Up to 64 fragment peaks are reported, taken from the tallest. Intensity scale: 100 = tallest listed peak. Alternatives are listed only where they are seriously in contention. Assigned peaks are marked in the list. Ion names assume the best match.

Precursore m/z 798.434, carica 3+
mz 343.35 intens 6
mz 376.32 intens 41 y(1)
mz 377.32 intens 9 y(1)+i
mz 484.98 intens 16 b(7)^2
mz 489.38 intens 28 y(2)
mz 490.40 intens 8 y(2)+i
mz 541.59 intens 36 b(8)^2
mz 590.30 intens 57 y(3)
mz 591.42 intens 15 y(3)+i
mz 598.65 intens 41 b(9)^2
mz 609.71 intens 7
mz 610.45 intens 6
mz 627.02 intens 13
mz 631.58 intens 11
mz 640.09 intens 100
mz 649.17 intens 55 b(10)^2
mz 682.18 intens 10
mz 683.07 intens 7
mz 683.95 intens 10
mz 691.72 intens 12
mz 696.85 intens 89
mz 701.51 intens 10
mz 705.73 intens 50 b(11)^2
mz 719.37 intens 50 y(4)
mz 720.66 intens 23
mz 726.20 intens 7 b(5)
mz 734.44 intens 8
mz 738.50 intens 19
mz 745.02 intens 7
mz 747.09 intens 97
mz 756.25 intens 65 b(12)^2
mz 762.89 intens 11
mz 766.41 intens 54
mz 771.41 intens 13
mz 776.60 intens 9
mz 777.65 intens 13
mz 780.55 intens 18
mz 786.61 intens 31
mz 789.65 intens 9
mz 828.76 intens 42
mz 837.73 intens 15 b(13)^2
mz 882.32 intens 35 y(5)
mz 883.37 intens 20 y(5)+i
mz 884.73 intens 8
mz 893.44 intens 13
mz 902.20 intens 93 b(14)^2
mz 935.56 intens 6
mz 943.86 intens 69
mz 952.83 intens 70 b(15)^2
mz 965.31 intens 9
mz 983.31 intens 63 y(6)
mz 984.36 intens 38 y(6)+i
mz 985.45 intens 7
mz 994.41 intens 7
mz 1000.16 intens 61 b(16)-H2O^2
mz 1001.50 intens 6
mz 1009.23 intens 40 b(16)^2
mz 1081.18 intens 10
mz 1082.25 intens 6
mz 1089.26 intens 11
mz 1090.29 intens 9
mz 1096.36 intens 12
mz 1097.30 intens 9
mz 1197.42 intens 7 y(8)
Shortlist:
1. (tmt)-HSSGQQNLNTITYETLK(tmt) as its M+1 isotope | probable, 90%
PTMs: a TMT 6/10/11-plex tag on the N-terminus and a TMT 6/10/11-plex tag on K17; Explained intensity: 53%; Bonds covered: 11 of 16; Observed mass: 2392.280 Da (M+1 peak)

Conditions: organism=Homo sapiens. Protease used: trypsin. How were the spectra acquired? On Orbitrap Fusion, using CID. The fragment scans are low resolution (about ±0.5 m/z).